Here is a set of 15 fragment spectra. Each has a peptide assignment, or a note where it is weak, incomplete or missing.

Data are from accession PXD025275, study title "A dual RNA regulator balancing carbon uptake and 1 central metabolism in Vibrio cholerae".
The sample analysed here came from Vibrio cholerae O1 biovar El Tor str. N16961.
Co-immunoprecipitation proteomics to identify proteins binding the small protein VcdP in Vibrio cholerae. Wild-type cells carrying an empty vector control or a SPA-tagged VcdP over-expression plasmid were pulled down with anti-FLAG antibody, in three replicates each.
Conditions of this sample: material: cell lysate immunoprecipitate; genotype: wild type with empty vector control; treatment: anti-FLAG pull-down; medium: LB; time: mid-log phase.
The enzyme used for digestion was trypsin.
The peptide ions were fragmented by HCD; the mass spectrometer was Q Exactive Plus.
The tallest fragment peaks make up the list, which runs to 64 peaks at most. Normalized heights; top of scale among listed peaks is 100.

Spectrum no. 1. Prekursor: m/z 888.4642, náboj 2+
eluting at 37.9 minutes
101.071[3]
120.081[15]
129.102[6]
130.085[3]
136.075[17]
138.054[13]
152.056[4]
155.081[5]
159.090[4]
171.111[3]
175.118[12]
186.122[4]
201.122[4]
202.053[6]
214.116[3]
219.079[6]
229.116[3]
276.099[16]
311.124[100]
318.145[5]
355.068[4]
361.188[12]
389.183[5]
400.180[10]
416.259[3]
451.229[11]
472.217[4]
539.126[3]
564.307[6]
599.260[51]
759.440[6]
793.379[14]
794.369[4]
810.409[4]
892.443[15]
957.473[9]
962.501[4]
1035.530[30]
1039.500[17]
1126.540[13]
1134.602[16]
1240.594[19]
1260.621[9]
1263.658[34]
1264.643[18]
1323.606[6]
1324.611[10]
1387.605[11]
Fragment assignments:
y1 +R 175.118
y3 +IQ 416.259
y6 +TIE 759.440
y8 +FE 1035.530
y9 +V 1134.602
y10 +E 1263.658
y13++ +DQI 810.409
b4 400.180
a2 129.102
immonium Q 101.071
immonium F 120.081
Proposed sequence: VGDQIEVFETIEIQR, 95%
Theoretical neutral mass: 1774.9101 Da | Intensity explained: 24% | Measured neutral mass: 1774.914 Da

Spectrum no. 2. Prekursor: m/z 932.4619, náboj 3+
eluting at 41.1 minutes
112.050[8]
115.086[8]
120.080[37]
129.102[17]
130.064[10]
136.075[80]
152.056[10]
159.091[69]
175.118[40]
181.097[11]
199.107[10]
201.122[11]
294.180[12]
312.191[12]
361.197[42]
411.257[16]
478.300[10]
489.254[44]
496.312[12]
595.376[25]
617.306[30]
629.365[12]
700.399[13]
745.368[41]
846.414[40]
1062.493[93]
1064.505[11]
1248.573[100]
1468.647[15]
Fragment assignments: -
Proposed sequence: unidentified
Measured neutral mass: 2794.364 Da

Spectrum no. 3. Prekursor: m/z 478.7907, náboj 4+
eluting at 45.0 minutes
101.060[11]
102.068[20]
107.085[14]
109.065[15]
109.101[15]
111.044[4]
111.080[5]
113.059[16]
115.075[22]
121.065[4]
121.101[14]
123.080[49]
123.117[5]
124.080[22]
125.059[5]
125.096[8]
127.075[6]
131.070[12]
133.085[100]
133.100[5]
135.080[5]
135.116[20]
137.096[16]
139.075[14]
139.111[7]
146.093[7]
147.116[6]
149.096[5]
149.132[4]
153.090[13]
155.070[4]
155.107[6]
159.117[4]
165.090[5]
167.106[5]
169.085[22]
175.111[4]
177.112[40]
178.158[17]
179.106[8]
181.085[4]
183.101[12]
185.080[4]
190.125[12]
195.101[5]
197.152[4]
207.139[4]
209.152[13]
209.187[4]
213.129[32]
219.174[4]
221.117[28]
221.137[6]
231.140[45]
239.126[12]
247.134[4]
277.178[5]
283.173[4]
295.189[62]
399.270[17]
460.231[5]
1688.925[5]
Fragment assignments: -
Proposed sequence: none found
Measured neutral mass: 1911.134 Da

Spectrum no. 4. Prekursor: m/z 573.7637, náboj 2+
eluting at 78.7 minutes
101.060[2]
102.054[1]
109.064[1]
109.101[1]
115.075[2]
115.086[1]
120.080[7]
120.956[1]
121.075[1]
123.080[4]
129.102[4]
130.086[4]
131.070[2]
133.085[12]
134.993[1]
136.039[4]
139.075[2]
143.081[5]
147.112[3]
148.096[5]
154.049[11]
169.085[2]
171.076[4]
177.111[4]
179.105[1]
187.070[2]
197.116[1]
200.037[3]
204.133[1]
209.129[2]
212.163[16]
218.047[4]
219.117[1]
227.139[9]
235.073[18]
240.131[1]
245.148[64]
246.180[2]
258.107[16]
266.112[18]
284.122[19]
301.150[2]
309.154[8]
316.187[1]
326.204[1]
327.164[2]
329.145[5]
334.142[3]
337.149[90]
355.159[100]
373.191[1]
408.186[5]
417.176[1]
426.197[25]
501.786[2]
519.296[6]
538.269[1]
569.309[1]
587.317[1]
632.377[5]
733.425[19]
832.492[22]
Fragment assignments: -
Proposed sequence: no reliable match
Measured neutral mass: 1145.513 Da

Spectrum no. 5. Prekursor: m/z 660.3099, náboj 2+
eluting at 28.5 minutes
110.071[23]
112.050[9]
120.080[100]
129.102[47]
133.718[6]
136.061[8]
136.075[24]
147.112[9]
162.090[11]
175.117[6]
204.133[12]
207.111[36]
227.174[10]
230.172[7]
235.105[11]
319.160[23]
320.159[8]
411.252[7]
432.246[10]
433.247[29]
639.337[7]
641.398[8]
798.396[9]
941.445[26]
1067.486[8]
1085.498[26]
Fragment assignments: -
Proposed sequence: no reliable match
Measured neutral mass: 1318.605 Da

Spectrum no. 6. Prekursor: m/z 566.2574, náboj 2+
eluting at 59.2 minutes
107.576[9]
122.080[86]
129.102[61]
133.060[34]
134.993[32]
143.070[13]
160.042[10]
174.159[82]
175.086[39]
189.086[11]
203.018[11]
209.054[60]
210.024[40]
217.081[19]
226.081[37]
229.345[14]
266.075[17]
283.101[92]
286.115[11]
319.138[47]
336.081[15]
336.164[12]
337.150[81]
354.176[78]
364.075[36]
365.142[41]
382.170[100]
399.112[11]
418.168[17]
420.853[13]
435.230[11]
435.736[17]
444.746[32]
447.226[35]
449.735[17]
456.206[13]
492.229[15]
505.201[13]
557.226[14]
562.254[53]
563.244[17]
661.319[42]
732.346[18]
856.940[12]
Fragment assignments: -
Proposed sequence: unassigned
Measured neutral mass: 1130.500 Da

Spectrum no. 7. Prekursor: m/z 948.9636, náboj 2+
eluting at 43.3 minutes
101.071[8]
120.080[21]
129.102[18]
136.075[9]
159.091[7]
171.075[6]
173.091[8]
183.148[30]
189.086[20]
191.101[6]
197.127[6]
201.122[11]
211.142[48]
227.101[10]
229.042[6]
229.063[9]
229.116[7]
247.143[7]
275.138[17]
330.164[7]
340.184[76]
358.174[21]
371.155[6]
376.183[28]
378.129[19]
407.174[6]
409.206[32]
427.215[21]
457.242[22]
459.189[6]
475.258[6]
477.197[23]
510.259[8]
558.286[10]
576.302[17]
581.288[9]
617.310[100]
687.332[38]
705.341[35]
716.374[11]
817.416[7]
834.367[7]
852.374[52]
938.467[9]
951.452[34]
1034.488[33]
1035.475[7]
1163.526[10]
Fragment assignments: -
Proposed sequence: unknown
Measured neutral mass: 1895.913 Da

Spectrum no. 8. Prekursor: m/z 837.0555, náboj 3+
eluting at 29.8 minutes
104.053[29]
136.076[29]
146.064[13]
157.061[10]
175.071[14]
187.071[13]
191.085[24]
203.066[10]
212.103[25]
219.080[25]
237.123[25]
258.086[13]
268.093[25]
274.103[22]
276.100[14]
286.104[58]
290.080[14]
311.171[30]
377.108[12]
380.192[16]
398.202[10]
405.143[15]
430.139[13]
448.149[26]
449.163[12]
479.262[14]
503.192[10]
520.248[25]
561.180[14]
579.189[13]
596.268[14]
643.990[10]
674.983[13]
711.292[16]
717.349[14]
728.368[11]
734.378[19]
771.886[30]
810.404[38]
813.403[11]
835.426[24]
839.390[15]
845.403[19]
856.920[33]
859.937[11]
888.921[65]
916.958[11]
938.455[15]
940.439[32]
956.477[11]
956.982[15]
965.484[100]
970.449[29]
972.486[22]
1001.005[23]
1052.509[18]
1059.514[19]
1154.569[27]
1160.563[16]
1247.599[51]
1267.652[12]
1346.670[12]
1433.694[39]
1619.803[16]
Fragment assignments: -
Proposed sequence: not identified
Measured neutral mass: 2508.145 Da

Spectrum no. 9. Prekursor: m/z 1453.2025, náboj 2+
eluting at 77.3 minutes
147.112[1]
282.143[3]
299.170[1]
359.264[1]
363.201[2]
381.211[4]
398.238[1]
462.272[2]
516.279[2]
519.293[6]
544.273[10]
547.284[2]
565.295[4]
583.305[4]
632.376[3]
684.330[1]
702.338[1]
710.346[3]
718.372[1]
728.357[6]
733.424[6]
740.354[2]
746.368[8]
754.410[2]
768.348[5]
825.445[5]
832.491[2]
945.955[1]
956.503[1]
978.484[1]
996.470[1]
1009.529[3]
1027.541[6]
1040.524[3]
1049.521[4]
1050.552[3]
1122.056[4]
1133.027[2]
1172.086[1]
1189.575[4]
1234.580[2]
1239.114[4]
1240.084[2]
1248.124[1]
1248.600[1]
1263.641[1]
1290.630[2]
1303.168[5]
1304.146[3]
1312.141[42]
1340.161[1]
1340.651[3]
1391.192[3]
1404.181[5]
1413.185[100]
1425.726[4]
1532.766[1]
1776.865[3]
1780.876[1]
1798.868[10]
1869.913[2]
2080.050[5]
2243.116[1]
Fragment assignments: -
Proposed sequence: none found
Measured neutral mass: 2904.390 Da

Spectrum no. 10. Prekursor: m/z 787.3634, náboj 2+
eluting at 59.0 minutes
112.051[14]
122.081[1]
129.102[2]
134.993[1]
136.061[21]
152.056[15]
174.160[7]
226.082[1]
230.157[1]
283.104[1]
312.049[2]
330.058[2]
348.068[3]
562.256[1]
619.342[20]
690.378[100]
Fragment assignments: -
Proposed sequence: unidentified
Measured neutral mass: 1572.712 Da

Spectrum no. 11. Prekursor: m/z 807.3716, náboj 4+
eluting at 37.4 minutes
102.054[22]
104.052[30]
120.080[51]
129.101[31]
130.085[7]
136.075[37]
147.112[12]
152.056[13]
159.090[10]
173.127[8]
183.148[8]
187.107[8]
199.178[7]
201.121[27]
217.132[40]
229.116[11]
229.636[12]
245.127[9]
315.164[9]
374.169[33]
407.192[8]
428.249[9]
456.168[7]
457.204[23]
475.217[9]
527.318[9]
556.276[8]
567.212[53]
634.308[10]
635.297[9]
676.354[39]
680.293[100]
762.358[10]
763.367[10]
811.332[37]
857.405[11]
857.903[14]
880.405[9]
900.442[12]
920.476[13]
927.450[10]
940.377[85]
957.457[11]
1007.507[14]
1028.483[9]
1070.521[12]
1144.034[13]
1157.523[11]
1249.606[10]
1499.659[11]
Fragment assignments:
y1 +K 147.112
y3 +ME 407.192
y6 +GGI 634.308
y9 +EHQ 1028.483
y10 +E 1157.523
y13 +DVQ 1499.659
y15++ +TI 857.405
y17++ +TV 957.457
y20++ +PFE 1144.034
b5 567.212
b6 +L 680.293
b7 +M 811.332
b8 +E 940.377
y1-H2O 129.101
y1-NH3 130.085
int TV-CO 173.127
int TV 201.121
int PF-CO 217.132
int ID 229.116
int PF 245.127
int LME 374.169
int PFET 475.217
immonium E 102.054
immonium M 104.052
immonium F 120.080
y15++ M+1 857.903
Proposed sequence: HEDGQLMEPFETVTIDVQEEHQGGIMEK, 90%
Theoretical neutral mass: 3225.4594 Da | Intensity explained: 68% | Measured neutral mass: 3225.457 Da

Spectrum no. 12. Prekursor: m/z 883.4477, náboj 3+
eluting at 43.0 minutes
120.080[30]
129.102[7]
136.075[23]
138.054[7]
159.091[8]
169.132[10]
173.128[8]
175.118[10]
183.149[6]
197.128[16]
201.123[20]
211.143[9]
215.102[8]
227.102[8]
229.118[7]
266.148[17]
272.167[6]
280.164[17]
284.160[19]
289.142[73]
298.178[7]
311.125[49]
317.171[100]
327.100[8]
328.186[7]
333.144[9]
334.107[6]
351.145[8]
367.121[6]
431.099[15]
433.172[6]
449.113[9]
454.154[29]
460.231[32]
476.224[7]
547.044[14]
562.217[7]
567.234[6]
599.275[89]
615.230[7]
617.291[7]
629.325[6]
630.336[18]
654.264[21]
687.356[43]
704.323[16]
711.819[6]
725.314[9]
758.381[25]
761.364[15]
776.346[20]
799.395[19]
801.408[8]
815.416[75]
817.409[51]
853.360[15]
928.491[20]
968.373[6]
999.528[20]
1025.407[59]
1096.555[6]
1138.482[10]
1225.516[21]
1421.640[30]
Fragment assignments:
y1 +R 175.118
y4 +PMG 460.231
y6 +GL 630.336
y7 +G 687.356
y9 +GA 815.416
y10 +L 928.491
y11 +A 999.528
b3 +AM[+15.9949]D 334.107
b4 +V 433.172
b5 +E 562.217
b7 +TI 776.346
Proposed sequence: AM[+15.9949]DVETISTGSLSLDIALGAGGLPMGR, 90%
Theoretical neutral mass: 2647.3197 Da | Intensity explained: 20% | Measured neutral mass: 2647.321 Da

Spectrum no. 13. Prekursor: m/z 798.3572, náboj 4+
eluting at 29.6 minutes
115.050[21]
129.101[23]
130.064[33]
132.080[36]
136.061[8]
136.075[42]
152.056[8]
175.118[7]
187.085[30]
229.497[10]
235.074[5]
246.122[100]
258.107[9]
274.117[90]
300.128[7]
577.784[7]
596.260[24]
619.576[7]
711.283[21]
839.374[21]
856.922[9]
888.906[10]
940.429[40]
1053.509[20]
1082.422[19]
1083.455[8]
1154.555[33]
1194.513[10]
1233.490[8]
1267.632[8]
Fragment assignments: -
Proposed sequence: unknown
Measured neutral mass: 3189.400 Da

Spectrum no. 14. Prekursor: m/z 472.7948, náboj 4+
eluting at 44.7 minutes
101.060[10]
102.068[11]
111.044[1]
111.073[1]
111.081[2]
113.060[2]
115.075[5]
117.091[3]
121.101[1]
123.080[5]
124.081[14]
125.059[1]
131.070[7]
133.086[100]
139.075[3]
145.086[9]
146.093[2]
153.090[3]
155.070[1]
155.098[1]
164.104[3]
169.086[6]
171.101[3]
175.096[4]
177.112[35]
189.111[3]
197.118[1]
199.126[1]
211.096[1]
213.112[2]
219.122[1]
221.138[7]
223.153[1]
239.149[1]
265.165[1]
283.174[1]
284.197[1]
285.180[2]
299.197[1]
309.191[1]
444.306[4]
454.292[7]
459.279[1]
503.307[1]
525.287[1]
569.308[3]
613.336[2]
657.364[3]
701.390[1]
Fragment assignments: -
Proposed sequence: no reliable match
Measured neutral mass: 1887.150 Da

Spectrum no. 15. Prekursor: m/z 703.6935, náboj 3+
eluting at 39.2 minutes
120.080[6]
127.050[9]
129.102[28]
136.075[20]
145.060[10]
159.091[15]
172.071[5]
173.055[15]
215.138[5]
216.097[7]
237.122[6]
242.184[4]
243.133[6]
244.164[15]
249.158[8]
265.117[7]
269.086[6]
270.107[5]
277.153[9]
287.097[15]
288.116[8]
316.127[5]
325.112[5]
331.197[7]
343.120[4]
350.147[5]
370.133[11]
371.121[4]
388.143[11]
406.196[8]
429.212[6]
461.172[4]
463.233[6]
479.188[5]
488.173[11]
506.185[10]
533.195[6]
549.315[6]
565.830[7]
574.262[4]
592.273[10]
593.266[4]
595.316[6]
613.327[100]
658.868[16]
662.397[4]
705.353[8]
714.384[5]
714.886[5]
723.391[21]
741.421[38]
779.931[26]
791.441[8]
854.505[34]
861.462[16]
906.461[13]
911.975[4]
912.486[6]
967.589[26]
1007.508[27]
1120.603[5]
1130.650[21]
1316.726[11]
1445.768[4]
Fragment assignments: -
Proposed sequence: no reliable match
Measured neutral mass: 2108.059 Da